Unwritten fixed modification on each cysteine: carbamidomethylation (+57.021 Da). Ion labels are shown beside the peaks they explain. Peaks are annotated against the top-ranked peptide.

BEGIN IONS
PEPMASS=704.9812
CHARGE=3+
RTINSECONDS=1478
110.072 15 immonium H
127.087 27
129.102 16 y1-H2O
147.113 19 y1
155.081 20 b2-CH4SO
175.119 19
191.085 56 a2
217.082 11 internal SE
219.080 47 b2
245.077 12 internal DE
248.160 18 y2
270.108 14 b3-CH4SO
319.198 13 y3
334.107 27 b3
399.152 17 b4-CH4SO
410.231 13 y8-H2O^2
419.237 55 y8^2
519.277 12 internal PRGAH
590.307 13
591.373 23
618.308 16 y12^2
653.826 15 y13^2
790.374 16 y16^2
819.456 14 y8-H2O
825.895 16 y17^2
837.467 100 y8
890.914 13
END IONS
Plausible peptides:
1) M[Oxidation]ADEAGSEAGPEDPRGAHATK, firm
Modified residues: oxidation on M1
Elemental formula: C84H133N27O35S
Precursor mass error: +1.9 ppm
Intensity explained: 85%
Backbone bonds with an ion: 10 of 20
Source protein: Fibrinogen alpha chain (FGA, A0A3Q2HTG2)
Taxon: Equus caballus
Measured neutral mass: 2111.922 Da
Order taken from the database: M1-A2, G6-E8, G10-D13, P14-H18

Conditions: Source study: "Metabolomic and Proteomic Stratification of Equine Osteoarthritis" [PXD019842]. Derived from Equus caballus. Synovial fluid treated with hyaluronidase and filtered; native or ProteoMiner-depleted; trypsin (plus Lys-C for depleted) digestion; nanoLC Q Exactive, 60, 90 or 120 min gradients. Recorded for this sample: material: synovial fluid; extract: ProteoMiner depleted. Protein cleavage by trypsin. The instrument in this experiment was Q Exactive.